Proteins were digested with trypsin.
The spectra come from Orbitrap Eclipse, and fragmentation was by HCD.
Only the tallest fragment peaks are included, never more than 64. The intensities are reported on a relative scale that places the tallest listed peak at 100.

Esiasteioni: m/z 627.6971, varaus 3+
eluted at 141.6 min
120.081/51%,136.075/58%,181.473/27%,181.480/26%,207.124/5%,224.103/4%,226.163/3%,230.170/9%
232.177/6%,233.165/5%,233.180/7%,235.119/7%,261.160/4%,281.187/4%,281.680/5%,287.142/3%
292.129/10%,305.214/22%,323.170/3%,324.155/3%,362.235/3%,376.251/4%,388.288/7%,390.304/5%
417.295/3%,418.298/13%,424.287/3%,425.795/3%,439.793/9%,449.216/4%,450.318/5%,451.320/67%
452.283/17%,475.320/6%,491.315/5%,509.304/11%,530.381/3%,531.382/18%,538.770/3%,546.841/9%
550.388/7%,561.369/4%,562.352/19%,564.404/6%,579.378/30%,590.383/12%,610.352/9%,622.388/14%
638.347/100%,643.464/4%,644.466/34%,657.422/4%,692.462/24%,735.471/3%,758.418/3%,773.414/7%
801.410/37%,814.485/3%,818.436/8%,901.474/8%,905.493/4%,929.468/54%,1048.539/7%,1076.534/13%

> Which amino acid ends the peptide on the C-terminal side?
K, lysine.

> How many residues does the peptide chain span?
Length: 10 residues.

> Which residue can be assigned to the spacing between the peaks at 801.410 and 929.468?
The gap comes to 128.058. The residue that fits is glutamine (Q), residue mass 128.059.

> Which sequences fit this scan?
{"(+304.21)-FGEYQFLLQK(+304.21)": "99%"}

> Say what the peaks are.
120.081	imm(F)
136.075	imm(Y)
226.163	y1(2+)
233.165	internal-FL-CO
261.160	internal-FL
281.680	y2-NH3(2+)
292.129	internal-YQ
305.214	cleaved tag
424.287	a1
451.320	y1
452.283	b1
509.304	b2
561.369	y2-H2O
562.352	y2-NH3
579.378	y2
610.352	a3
638.347	b3
692.462	y3
773.414	a4
801.410	b4
901.474	a5
929.468	b5
1048.539	a6
1076.534	b6